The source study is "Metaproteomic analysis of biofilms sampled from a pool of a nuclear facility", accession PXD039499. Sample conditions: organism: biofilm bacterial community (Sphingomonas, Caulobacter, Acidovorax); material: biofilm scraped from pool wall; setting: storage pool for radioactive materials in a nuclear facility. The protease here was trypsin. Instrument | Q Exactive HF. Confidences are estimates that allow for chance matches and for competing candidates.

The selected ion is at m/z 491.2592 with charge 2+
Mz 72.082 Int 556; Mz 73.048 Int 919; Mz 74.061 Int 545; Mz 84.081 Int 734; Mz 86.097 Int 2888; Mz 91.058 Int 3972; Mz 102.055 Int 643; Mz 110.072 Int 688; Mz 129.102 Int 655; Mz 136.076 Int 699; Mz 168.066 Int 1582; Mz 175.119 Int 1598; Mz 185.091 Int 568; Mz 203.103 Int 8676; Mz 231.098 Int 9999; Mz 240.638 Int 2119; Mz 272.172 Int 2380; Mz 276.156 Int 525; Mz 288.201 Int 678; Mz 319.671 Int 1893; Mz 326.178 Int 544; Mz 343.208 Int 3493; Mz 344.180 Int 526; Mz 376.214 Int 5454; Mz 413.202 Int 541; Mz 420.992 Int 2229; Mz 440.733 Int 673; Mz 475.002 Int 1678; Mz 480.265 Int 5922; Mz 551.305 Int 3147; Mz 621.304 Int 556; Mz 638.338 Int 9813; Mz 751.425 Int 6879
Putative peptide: TELSAHAPR, confident
PTMs: none
Theoretical neutral mass: 980.5039 Da
Precursor mass error: -0.1 ppm
Share of listed intensity explained: 82%
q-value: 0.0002
Order taken from the database: none
Assigned peaks:
74.061  a1
86.097  imm(L/I)
102.055  imm(E)
110.072  imm(H)
175.119  y1
203.103  a2
231.098  b2
240.638  y4^2+
272.172  y2
276.156  y5^2+
319.671  y6^2+
343.208  y3
344.180  b3
376.214  y7^2+
413.202  b4-18
440.733  y8^2+
480.265  y4
551.305  y5
621.304  b6-18
638.338  y6
751.425  y7